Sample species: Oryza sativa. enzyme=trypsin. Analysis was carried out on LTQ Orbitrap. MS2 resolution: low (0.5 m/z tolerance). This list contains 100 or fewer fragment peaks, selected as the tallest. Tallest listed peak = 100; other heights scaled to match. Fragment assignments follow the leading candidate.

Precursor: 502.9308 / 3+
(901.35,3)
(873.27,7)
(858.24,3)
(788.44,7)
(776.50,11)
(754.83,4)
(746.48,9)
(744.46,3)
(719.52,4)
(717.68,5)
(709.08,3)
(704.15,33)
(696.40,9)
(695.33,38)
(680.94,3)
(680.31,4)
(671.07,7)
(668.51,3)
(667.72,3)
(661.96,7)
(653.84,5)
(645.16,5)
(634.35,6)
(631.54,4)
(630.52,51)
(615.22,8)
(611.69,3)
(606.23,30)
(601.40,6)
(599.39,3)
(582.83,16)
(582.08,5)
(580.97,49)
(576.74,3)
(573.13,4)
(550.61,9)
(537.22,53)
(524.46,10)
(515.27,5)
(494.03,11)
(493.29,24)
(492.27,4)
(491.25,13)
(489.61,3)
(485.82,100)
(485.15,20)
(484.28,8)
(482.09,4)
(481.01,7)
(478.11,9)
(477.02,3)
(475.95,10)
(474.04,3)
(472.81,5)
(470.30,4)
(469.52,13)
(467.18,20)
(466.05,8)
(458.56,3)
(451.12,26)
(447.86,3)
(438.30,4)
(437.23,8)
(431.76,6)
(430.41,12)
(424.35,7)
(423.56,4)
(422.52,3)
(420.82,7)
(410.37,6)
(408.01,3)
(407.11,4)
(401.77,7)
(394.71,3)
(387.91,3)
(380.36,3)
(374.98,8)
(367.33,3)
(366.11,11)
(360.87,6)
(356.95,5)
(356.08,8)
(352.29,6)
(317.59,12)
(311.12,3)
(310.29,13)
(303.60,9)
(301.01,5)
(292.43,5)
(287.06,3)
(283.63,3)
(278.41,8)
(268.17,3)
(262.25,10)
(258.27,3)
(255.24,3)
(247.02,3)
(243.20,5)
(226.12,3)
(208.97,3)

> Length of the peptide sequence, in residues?
15 residues long.

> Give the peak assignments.
y(3) +EMK: 407.11
y(4) +A: 478.11
y(5) +Q: 606.23
y(5)²⁺: 303.60
y(7) +GL: 776.50
y(8)²⁺ +P: 437.23
y(9)²⁺ +P: 485.82
y(14)²⁺: 704.15
b(6): 537.22
b(7) +P: 634.35
b(7)²⁺: 317.59
b(8)²⁺ +P: 366.11
b(9) +G: 788.44
b(10) +L: 901.35
b(10)²⁺: 451.12
b(12)²⁺ +QA: 550.61
y(14)-H2O²⁺: 695.33

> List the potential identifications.
VSGHGVPPGLQAEMK
Certainty: secure

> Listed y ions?
y3, y4, y5, y7, y8, y9 and y14.

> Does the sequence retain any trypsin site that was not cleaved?
No, none.

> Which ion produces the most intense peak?
The ion observed at m/z 485.82 is y(9)²⁺. It represents the last 9 residues (PPGLQAEMK), charge 2+.

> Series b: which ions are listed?
b6, b7, b8, b9, b10 and b12.